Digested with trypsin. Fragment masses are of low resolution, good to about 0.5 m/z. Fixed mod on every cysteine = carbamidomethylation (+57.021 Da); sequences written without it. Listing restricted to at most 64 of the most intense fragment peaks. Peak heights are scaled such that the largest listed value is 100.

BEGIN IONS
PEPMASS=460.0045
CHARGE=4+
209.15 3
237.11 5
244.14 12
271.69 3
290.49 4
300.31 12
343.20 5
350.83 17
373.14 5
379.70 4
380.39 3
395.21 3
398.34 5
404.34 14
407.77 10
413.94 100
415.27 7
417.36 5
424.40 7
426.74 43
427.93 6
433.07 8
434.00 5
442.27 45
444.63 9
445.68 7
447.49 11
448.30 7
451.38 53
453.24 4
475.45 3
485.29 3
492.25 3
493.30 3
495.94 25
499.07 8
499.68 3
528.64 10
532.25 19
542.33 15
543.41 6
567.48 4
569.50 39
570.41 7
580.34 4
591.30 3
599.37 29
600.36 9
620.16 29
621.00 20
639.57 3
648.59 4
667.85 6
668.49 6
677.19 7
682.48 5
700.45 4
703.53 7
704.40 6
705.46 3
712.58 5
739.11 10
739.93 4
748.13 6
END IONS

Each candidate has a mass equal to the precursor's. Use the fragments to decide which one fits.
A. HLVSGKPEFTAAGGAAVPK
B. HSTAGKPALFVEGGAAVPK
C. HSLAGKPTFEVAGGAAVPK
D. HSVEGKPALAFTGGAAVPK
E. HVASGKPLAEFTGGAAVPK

E: HVASGKPLAEFTGGAAVPK. A count of matched b and y ions gives 21 for A, 18 for B, 18 for C, 26 for D and 28 for E.

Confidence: 0.99
Fragment annotation: 244.14: y2, 343.20: y3, 485.29: y5, 542.33: y6, 599.37: y7, 300.31: y7^2, 700.45: y8, 350.83: y8^2, 237.11: b2, 395.21: b4, 580.34: b6, 495.94: b10^2, 569.50: b11^2, 413.94: b12^3, 532.25: b17^3, 739.11: b16-18^2, 209.15: a2, 543.41: y6 M+1, 600.36: y7 M+1